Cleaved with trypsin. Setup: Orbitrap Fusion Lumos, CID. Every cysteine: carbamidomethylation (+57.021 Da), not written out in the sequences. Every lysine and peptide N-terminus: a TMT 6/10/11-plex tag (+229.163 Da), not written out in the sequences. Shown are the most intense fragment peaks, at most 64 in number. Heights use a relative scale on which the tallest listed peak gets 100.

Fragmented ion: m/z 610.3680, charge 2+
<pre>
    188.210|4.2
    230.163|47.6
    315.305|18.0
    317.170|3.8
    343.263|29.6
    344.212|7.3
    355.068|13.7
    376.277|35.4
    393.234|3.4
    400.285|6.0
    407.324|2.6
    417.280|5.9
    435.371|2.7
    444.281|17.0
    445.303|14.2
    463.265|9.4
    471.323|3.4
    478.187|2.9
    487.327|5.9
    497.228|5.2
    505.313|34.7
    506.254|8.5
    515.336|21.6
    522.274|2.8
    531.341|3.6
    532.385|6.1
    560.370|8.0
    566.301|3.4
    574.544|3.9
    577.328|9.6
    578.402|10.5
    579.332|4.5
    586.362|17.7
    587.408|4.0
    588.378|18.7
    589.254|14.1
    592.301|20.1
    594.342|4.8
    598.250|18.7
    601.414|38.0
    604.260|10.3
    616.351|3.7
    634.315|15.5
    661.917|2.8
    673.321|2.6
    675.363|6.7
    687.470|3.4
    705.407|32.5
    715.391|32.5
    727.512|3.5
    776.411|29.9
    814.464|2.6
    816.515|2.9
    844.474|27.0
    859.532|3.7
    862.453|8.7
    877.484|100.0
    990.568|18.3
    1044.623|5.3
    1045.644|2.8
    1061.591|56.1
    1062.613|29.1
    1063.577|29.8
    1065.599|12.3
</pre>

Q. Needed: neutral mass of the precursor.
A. Applying (m/z − 1.00728) × 2 yields 1218.721 Da.

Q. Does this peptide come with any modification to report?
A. No reportable modification.

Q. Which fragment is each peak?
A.
- 376.277: y1
- 505.313: y2
- 705.407: y4
- 776.411: y5
- 877.484: y6
- 343.263: b1
- 515.336: b3
- 586.362: b4
- 715.391: b5
- 844.474: b6
- 616.351: y3-H2O
- 487.327: a3

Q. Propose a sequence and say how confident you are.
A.
1. ITAAEEK 0.99

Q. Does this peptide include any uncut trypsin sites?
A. Zero missed sites.

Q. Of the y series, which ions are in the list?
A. y1, y2, y4, y5 and y6.

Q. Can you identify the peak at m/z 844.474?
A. The m/z 844.474 peak is b6, meaning the first 6 residues (ITAAEE), charge 1+.